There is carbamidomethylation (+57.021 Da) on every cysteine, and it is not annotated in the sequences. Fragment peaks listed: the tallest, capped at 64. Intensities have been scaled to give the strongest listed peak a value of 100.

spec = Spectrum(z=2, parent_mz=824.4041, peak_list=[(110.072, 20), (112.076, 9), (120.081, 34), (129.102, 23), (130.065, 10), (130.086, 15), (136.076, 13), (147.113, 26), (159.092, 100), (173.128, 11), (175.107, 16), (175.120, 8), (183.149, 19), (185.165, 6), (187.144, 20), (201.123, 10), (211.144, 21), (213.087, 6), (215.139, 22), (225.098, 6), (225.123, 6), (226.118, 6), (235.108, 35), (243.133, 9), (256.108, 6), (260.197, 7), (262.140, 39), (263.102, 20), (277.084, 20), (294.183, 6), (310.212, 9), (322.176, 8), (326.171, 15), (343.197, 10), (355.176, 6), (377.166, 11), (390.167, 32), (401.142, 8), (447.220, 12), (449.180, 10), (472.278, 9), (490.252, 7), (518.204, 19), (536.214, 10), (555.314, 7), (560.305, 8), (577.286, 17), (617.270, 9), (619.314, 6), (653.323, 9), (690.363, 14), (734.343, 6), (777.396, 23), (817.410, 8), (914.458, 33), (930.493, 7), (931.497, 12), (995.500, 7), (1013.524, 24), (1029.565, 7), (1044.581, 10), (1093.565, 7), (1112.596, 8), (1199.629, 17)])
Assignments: 110.072 imm(H) | 120.081 imm(F) | 129.102 y1-H2O | 130.086 y1-NH3 | 147.113 y1 | 159.092 imm(W) | 173.128 internal SL-CO | 201.123 internal SL | 225.098 internal HS | 235.108 a2 | 262.140 y2 | 263.102 b2 | 377.166 y3 | 449.180 b3 | 490.252 y4 | 518.204 b4-H2O | 536.214 b4 | 577.286 y5 | 617.270 b5-H2O | 690.363 y6 | 734.343 b6 | 777.396 y7 | 914.458 y8 | 1013.524 y9 | 1112.596 y10 | 1199.629 y11
Best match: DFWSVVHSLSLDDK - 99%
Modifications: none
Elemental formula: C75H110N18O24
Precursor error: -0.2 ppm
Bond coverage: 12 of 13

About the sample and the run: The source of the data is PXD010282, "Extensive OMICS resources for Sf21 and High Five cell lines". Organisms in this study: Spodoptera frugiperda and Trichoplusia ni. Conditions of this sample: strain: Sf21; material: cells; extract: tryptic peptides, high pH reversed-phase prefractionated; method: MaxQuant Andromeda peak list, HCD FTMS. Proteolysis was carried out with trypsin. Fragment peaks have been charge-reduced to 1+ wherever their charge could be determined.